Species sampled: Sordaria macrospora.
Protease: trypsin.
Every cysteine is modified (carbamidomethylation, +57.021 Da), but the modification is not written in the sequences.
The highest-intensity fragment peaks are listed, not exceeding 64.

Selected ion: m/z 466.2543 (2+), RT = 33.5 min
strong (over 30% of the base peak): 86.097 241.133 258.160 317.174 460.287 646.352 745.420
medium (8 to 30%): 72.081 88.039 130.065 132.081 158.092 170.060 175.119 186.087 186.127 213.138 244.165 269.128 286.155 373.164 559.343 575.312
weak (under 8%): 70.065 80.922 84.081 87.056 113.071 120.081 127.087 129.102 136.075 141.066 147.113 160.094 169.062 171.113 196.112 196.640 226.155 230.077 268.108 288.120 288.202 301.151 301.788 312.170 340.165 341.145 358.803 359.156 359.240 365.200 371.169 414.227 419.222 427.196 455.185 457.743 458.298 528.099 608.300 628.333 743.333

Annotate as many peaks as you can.
175.119: y1 +R
288.202: y2 +L
359.240: y3 +A
460.287: y4 +T
575.312: y5 +D
646.352: y6 +A
745.420: y7 +V
286.155: b2 +WV
158.092: y1-NH3
258.160: a2
457.743: p-NH3 2+
171.113: internal VA
288.120: internal ADT
359.156: internal ADTA
72.081: imm V
86.097: imm L/I
88.039: imm D

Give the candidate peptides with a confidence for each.
1. WVADTALR | confident

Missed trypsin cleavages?
No, none.

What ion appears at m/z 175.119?
That's y1 at m/z 175.119, in other words the last residue (R), charge 1+.